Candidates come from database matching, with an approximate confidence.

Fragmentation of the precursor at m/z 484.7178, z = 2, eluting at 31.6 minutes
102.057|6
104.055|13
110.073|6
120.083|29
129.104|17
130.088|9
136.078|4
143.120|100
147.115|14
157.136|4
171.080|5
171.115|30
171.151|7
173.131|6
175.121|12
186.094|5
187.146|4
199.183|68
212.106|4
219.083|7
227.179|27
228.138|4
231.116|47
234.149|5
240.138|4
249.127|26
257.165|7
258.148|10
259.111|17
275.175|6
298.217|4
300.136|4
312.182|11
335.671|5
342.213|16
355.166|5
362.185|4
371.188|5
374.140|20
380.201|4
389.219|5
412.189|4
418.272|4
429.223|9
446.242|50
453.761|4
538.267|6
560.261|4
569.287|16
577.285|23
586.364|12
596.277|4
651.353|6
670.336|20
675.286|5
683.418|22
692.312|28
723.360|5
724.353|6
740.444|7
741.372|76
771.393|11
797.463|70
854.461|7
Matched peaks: {"y1 +K": 147.115, "y2 +Q": 275.175, "y3 +N": 389.219, "y4 +G": 446.242, "y5 +M": 577.285, "y6 +D": 692.312, "y1-H2O": 129.104, "y1-NH3": 130.088, "y2-H2O": 257.165, "y2-NH3": 258.148, "y5-NH3": 560.261, "y6-NH3": 675.286, "b2-H2O": 259.111, "b3-H2O": 374.140, "a1": 102.057, "a2": 249.127, "int GNQ": 300.136, "imm M": 104.055, "imm F": 120.083}
Hits:
1. EFDMGNQK 99%
Mods: none
Chemical formula: C40H61N11O15S
Calculated monoisotopic mass: 967.4069 Da
Precursor mass error: +14.6 ppm
Share of listed intensity explained: 30%
Cleavages seen: 6 of 7
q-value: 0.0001

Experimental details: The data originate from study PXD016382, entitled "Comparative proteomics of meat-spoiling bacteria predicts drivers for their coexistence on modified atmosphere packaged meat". Recorded for this sample: material: bacterial cells; medium: meat simulation medium; time: exponential growth phase. The digest was prepared with trypsin. Fragment spectra were generated by HCD and measured on Q Exactive HF-X.